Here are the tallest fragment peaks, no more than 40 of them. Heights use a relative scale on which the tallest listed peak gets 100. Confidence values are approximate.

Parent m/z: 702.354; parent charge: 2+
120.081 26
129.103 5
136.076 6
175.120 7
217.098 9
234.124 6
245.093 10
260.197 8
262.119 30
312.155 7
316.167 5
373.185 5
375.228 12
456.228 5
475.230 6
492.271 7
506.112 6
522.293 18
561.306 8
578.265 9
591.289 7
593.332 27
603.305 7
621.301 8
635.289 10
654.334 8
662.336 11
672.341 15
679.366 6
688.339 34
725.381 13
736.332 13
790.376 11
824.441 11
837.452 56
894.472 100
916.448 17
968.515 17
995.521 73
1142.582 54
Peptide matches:
- FNFTGPFAFDLK: 0.99
Calculated mass: 1402.6921 Da; Intensity explained: 64%; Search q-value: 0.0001; Organism: Toxoplasma gondii
Interpreted peaks: y8 at 894.472 | y9 at 995.521 | y7 at 837.452 | y10 at 1142.582 | b2 at 262.119 | y5 at 593.332 | imm F at 120.081 | y4 at 522.293 | y3 at 375.228 | b2-NH3 at 245.093 | int(PFAFD) at 578.265 | y2 at 260.197 | a2 at 234.124 | int(GPFA) at 373.185 | y1-H2O at 129.103 | int(PFA) at 316.167

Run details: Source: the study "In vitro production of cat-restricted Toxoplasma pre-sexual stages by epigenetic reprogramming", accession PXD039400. The study's record names Homo sapiens and Toxoplasma gondii RH. Proteins were subjected to digestion with trypsin. Which instrument? Q Exactive HF.